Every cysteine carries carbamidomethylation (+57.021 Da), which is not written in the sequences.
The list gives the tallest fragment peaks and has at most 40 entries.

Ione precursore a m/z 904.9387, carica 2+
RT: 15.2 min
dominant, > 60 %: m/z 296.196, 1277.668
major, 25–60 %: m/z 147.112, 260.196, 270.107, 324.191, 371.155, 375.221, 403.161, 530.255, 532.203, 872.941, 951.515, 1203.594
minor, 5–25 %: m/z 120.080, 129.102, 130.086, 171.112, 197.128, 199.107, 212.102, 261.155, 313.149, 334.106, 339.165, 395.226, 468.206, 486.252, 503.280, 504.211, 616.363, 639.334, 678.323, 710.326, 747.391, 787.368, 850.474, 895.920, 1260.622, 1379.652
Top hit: PTGM[+15.9949]EPTQTSFLQDLK
Conf.: 99%
Other possibilities: none
Formula: C78H125N19O28S
Calculated mass: 1807.8662 Da
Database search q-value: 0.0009
Source protein: Large ribosomal subunit protein uL10 (rplp0, P22685)
Taxon: Dictyostelium discoideum
Specificity: one end was not made by the enzyme
Residues the ladder does not order: P1-T2, G3-M4, P6-Q8, S10-F11
Marked peaks:
1277.668,y11
532.203,b5
260.196,y2
872.941,prec-CH4SO^2
147.112,y1
375.221,y3
951.515,y8
403.161,b4
129.102,y1-H2O
468.206,b5-CH4SO
120.080,imm F
503.280,y4
850.474,y7
199.107,b2
616.363,y5
171.112,a2
504.211,a5
130.086,y1-NH3
639.334,y11^2
486.252,y4-NH3
334.106,internal-GM[+15.9949]E
895.920,prec-H2O^2
339.165,b4-CH4SO

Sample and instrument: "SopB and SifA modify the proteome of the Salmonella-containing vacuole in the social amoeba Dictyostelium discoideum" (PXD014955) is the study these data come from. Species in the dataset: Dictyostelium discoideum and Salmonella enterica subsp. enterica serovar Typhimurium str. 14028S. The protease used was trypsin. The spectra come from Q Exactive, and fragmentation was by HCD.